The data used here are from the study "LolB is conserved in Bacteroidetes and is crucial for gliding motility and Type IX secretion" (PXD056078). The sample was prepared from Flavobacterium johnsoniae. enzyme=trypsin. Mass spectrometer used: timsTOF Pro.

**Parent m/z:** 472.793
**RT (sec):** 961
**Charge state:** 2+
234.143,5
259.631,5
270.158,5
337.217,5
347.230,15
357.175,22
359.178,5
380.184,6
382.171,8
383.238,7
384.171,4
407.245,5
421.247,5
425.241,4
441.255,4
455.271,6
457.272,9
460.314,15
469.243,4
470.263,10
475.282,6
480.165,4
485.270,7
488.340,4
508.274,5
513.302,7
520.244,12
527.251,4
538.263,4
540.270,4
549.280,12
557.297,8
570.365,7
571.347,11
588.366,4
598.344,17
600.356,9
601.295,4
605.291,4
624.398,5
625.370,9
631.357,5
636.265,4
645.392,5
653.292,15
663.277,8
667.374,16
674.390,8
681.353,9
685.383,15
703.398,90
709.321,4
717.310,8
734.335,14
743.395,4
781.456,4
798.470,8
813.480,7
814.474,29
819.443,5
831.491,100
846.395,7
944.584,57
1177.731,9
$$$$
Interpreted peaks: 234.143 (y2), 347.230 (y3), 460.314 (y4), 588.366 (y5), 703.398 (y6), 831.491 (y7), 485.270 (b4), 598.344 (b5), 798.470 (b7), 570.365 (y5-H2O), 571.347 (y5-NH3), 685.383 (y6-H2O), 813.480 (y7-H2O), 814.474 (y7-NH3), 407.245 (y7-H2O 2+), 781.456 (b7-NH3), 457.272 (a4), 357.175 (int DQI), 470.263 (int DQIL)
Peptide call: IKDQILSK (0.99)
Modifications: none
Explained intensity: 52%
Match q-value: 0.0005